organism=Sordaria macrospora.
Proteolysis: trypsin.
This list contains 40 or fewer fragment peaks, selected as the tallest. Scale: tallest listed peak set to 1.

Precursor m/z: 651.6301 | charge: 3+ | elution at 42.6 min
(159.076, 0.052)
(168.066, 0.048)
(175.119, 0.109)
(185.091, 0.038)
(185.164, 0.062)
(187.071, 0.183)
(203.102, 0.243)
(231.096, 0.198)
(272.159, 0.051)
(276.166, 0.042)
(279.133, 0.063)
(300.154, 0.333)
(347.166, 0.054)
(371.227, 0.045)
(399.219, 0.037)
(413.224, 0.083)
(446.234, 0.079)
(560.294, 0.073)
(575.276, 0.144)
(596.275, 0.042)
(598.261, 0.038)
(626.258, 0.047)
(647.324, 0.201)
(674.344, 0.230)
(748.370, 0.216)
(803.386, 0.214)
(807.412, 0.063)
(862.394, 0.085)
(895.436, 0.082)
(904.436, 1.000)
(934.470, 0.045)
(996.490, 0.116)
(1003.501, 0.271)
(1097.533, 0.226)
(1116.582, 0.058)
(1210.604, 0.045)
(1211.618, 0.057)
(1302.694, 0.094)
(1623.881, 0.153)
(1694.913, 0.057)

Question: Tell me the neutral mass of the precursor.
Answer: It comes to 1951.868 Da, via (m/z − 1.00728) × 3.

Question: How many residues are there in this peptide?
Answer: 16 residues.

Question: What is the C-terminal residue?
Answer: R = arginine.

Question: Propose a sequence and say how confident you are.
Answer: TEMEDHLTTFTSFHTR
Match confidence: confident
Also possible: none found

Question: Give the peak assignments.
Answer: a2 (203.10); y11^2 (674.34); y9 (1097.53); y6 (748.37); y5 (647.32); b2 (231.10); y8 (996.49); y1 (175.12); y3 (413.22); y7 (895.44); y4 (560.29); y10+i (1211.62); y10 (1210.60); y2 (276.17)

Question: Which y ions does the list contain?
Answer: y1, y2, y3, y4, y5, y6, y7, y8, y9, y10 and y11.

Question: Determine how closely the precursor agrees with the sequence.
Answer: The error is -2.5 ppm relative to the theoretical m/z of 651.6318.